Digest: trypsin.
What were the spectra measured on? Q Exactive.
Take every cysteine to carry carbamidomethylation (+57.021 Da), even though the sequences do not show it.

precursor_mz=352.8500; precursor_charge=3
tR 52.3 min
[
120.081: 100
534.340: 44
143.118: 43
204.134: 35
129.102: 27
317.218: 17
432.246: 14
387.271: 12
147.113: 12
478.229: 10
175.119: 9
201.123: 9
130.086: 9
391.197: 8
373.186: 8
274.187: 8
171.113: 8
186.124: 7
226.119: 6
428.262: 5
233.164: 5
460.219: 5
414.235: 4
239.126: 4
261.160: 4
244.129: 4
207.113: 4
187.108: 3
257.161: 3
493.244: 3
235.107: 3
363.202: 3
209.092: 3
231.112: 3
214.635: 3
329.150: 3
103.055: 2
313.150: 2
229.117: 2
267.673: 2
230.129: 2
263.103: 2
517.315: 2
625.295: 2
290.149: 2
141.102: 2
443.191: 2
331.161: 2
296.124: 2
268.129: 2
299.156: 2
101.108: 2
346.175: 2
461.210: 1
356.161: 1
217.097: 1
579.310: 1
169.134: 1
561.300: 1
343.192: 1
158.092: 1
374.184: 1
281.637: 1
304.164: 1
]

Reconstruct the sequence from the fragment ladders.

With a charge of 3+, the precursor at m/z 352.8500 amounts to 1055.528 Da as a neutral molecule.

The y ladder begins at 19.018 (water plus a proton) and is read from the C-terminus:
y1 147.113: +128.095 = K
y2 204.134: +57.021 = G
y3 317.218: +113.084 = L/I
y4 432.246: +115.028 = D
y5 579.310: +147.064 = F
From the final y ion to the whole peptide (MH+): 477.23 = unidentified residues

With a proton (1.007) as the starting point, the b ladder from the N-terminus reads:
b2 244.129: +243.122 = tentatively D + K, or R + S, order unknown
b3 391.197: +147.068 = F
b4 478.229: +87.032 = S
b5 625.295: +147.066 = F

Partial sequence: <243.122>FSFDLGK. Any L could be I.

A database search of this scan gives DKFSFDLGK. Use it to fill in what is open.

243.122 Da is DK, whose residues add up to 243.122.
Calculated mass 1055.529 Da; observed 1055.528 Da.

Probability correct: 0.99
Identified fragments: 101.108 [K immonium] | 120.081 [F immonium] | 129.102 [y1-H2O] | 130.086 [y1-NH3] | 143.118 [int. LG-CO] | 147.113 [y1] | 171.113 [int. LG] | 186.124 [y2-H2O] | 187.108 [y2-NH3] | 201.123 [int. DL-CO] | 204.134 [y2] | 207.113 [int. FS-CO] | 217.097 [int. FS-H2O] | 226.119 [b2-H2O] | 229.117 [int. DL] | 235.107 [int. FS] | 244.129 [b2] | 263.103 [int. FD] | 313.150 [b5 2+] | 317.218 [y3] | 363.202 [a3] | 373.186 [b3-H2O] | 391.197 [b3] | 414.235 [y4-H2O] | 432.246 [y4] | 460.219 [b4-H2O] | 478.229 [b4] | 561.300 [y5-H2O] | 579.310 [y5] | 625.295 [b5]